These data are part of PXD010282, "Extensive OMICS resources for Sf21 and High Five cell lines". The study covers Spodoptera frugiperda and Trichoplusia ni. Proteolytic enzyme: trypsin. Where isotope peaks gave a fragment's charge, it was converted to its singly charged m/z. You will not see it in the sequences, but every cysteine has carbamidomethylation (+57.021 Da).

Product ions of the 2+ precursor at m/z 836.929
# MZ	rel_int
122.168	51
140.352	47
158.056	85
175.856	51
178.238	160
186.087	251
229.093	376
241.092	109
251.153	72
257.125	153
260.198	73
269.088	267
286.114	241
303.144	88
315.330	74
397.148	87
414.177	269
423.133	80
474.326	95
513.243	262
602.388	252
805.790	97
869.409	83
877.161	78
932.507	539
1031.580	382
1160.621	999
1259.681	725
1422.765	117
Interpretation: (carb)-NAGQVEVTNDGATILK (75%)
Matched peaks: 260.198 y2 | 474.326 y4 | 602.388 y6 | 932.507 y9 | 1031.580 y10 | 1160.621 y11 | 1259.681 y12 | 158.056 b1 | 229.093 b2 | 286.114 b3 | 414.177 b4 | 513.243 b5 | 269.088 b3-NH3 | 397.148 b4-NH3 | 186.087 int GQ | 257.125 int AGQ